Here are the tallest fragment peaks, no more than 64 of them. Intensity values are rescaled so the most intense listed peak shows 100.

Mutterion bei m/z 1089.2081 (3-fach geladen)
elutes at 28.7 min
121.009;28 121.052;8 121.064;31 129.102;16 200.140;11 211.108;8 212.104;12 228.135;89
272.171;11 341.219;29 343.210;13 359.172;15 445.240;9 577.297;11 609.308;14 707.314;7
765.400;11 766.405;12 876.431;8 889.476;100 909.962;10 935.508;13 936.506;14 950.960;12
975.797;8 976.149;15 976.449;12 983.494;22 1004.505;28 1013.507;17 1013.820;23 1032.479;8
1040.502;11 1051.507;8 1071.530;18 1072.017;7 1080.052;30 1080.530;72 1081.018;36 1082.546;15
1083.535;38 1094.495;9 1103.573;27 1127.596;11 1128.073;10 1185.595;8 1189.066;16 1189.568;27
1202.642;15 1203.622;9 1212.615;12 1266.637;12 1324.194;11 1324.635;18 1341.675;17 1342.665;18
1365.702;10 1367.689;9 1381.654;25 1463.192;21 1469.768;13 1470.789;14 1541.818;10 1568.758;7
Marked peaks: 577.297 (y6) | 889.476 (y9 +PSK) | 445.240 (y9++) | 1004.505 (y10 +D) | 1103.573 (y11 +V) | 1202.642 (y12 +V) | 1365.702 (y13 +Y) | 1127.596 (y20++) | 1266.637 (y22++ +YD) | 1381.654 (y24++ +DD) | 1463.192 (y25++ +Y) | 975.797 (y25+++) | 1051.507 (y27+++ +NI) | 228.135 (b2 +LN) | 341.219 (b3 +I) | 950.960 (b15++) | 1032.479 (b16++ +Y) | 1189.066 (b19++ +VVD) | 129.102 (y1-H2O) | 211.108 (b2-NH3) | 200.140 (a2) | 1083.535 (prec-NH3+++) | 1189.568 (b19++ isotope)
Plausible peptides:
#1 LNIYDDYDNKIFEKEYVVDPSKAGTNSK - highly likely
Chemical formula: C146H221N35O50
Theoretical neutral mass: 3264.5827 Da
Mass error: +6.1 ppm
Intensity explained: 45%
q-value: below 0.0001
From protein: Conserved hypothetical archaeal protein (MMP0344, Q6M0C7)
Residues: 83-110
Taxon: Methanococcus maripaludis
Neutral mass: 3264.602 Da
Order not fixed by the main ion series: Y7-D8, N9-E15, P20-K22, A23-K28

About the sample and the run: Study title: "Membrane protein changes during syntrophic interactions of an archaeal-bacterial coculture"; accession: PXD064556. The study covers Nitratidesulfovibrio vulgaris str. Hildenborough and Methanococcus maripaludis S2. Conditions of this sample: treatment: monoculture; material: whole cells; medium: CCMA medium, anaerobic, 37 °C; time: stationary phase. Digestion protease: trypsin. Instrument and fragmentation method: Orbitrap Exploris 480, HCD.